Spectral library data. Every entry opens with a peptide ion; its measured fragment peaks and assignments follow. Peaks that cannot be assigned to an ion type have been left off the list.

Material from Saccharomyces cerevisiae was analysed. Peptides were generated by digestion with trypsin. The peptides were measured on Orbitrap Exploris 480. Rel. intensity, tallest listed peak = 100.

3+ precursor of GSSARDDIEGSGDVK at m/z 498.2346
102.055 34 Imm-E
117.066 21 a2
127.049 3 b2-H2O
129.102 18 y1-H2O
130.086 13 y1-NH3
145.061 21 b2
147.077 2 internal SS-CO
147.113 24 y1
169.061 4 internal EG-H2O
175.072 2 internal SS
187.072 2 internal EG
214.082 4 b3-H2O
228.170 3 y2-H2O
246.181 48 y2
253.135 4 y5^2
260.088 8 internal SGD
285.123 2 b4-H2O
317.108 13 internal GSGD
336.141 5 b7-H2O^2
361.207 6 y3
387.161 3 internal RDD
418.232 10 y4
430.204 2 internal SARD
458.200 6 internal ARDD
505.258 12 y5
544.267 4 y6-H2O
562.281 73 y6
574.254 3 b6
622.303 2 y12-H2O^2
631.308 11 y12^2
665.816 9 y13-H2O^2
671.277 9 b7-H2O
673.315 18 y7-H2O
674.818 33 y13^2
689.284 100 b7
691.325 42 y7
784.361 3 b8-H2O
802.367 34 b8
931.409 7 b9
988.431 4 b10
Estimated probability: 0.99

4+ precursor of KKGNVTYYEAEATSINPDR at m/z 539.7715
102.055 35 Imm-E
129.103 44 b2^2
136.076 91 Imm-Y
173.129 22 internal VT-CO
175.119 74 y1
194.103 13 y3^2
201.087 22 internal EA
201.123 10 internal VT
265.118 16 internal TY
290.149 10 y2
293.112 14 internal YE
387.198 93 y3
484.217 19 y4-NH3
501.240 100 y4
542.281 11 b9^2
577.797 26 b10^2
614.327 25 y5
642.316 28 b11^2
677.830 20 b12^2
701.352 45 y6
762.879 16 b14-H2O^2
791.433 15 b7
802.413 20 y7
1154.600 12 b10
Estimated probability: 0.99

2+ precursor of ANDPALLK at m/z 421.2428
129.102 17 y1-H2O
130.087 13 y1-NH3
147.113 24 y1
158.092 10 a2
169.061 24 b2-NH3
169.097 15 internal PA
185.128 3 internal AL
186.087 33 b2
202.082 3 internal ND-CO
230.077 12 internal ND
260.198 20 y2
271.188 10 y5^2
282.181 28 internal PAL
283.106 2 b3-H2O
284.088 12 b3-NH3
284.125 17 internal DPA
301.115 9 b3
373.282 14 y3
381.140 10 b4-NH3
395.266 10 internal PALL
397.211 9 internal DPAL
398.167 4 b4
444.319 18 y4
452.179 7 b5-NH3
541.371 100 y5
582.289 2 b6
638.391 2 y6-H2O
656.397 29 y6
753.411 13 y7-NH3
770.442 13 y7
Estimated probability: 0.99